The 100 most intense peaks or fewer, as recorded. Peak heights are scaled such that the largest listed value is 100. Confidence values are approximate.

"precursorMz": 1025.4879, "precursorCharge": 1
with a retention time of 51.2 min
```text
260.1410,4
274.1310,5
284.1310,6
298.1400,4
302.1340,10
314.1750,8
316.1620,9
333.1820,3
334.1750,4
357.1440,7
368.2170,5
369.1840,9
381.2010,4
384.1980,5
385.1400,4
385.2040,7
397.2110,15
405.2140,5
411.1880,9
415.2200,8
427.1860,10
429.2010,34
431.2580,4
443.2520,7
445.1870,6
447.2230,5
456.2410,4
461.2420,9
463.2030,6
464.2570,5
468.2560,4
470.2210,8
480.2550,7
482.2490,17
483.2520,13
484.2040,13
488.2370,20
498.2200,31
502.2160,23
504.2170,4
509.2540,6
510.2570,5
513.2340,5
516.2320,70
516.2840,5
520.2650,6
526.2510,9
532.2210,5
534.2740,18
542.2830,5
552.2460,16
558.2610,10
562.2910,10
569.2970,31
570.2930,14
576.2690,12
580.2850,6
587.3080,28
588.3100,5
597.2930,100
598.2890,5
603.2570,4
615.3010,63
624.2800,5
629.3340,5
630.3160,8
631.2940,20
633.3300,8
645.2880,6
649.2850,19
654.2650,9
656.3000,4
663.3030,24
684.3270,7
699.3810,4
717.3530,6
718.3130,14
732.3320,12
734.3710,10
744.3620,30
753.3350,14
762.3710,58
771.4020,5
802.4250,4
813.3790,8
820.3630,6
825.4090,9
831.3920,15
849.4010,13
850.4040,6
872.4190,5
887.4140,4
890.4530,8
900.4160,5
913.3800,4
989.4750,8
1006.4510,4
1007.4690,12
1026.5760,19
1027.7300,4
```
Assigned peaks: {"411.19": "y(4)", "597.29": "y(6)", "825.41": "y(8)", "314.18": "b(3)", "429.20": "b(4)", "516.23": "b(5)", "615.30": "b(6)", "762.37": "b(7)", "849.40": "b(8)", "498.22": "b(5)-H2O", "744.36": "b(7)-H2O", "831.39": "b(8)-H2O", "488.24": "a(5)", "587.31": "a(6)", "734.37": "a(7)", "1007.47": "precursor-H2O", "302.13": "DSV internal", "316.16": "SVF-H2O internal", "334.18": "SVF internal", "415.22": "LDSV internal", "588.31": "a(6)+i", "598.29": "y(6)+i", "850.40": "b(8)+i"}
First choice: AELDSVFSSA (99%)
Modified residues: none | Monoisotopic mass: 1024.4713 Da | Precursor error: +9.1 ppm | Bonds covered: 7 of 9 | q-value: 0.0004 | Protein match: Arf-GAP domain and FG repeat-containing protein 1 (AGFG1, P52594) | Position in protein: 378-387 | Neutral mass: 1024.481 Da | Stretches of unproven order: A1-E2, S9-A10

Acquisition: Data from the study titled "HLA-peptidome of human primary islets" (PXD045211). The biological material was derived from Homo sapiens. Experimental condition: material: pancreatic islets; clinical group: non-diabetic donor; treatment: none (untreated); extract: HLA class I-bound peptides (W6/32 immunoprecipitation). These are peptides measured without any protease digest. Instrument used: timsTOF SCP.